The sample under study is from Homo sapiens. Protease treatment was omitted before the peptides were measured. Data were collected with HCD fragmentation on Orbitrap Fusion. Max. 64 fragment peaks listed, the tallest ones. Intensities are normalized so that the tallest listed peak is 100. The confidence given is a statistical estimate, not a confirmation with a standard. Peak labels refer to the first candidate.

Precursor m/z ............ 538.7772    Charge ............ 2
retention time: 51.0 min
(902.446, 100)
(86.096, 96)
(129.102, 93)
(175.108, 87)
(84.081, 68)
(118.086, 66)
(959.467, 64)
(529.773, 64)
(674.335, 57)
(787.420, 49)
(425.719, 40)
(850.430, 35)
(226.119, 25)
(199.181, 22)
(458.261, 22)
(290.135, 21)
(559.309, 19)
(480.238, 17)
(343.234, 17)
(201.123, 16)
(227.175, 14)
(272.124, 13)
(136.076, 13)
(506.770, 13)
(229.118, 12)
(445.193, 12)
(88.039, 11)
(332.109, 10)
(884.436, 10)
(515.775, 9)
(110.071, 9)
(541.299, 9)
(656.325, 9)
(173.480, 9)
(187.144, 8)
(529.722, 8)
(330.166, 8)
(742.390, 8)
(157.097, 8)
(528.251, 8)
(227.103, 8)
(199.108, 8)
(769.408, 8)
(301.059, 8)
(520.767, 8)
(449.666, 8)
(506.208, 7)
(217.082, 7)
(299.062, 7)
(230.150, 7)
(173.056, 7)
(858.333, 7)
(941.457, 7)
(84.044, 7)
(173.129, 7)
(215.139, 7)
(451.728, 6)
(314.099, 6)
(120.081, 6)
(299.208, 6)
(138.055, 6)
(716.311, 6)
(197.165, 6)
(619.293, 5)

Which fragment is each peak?
| m/z | ion |
|---|---|
| 118.086 | y1 |
| 175.108 | y2 |
| 290.135 | y3 |
| 619.293 | y6 |
| 230.150 | b2 |
| 343.234 | b3 |
| 458.261 | b4 |
| 559.309 | b5 |
| 674.335 | b6 |
| 787.420 | b7 |
| 902.446 | b8 |
| 451.728 | b8++ |
| 959.467 | b9 |
| 480.238 | b9++ |
| 157.097 | y2-H2O |
| 272.124 | y3-H2O |
| 716.311 | y7-H2O |
| 541.299 | b5-H2O |
| 656.325 | b6-H2O |
| 769.408 | b7-H2O |
| 884.436 | b8-H2O |
| 941.457 | b9-H2O |
| 529.773 | p-H2O++ |
| 173.056 | int. DG |
| 187.144 | int. TL-CO |
| 201.123 | int. LD-CO |
| 215.139 | int. TL |
| 217.082 | int. DT |
| 229.118 | int. LD |
| 314.099 | int. DTD-H2O |
| 330.166 | int. TLD |
| 332.109 | int. DTD |
| 445.193 | int. LDTD |
| 84.081 | immonium K-NH3 |
| 86.096 | immonium L/I |
| 88.039 | immonium D |

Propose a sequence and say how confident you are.
KTLDTDLDGV
Posterior probability: 99%

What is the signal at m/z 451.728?
Ion b8++ is the peak at m/z 451.728: the first 8 residues (KTLDTDLD), charge 2+.

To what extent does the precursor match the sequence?
+0.1 ppm, based on a calculated m/z of 538.7771.

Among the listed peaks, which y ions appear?
y1, y2, y3 and y6.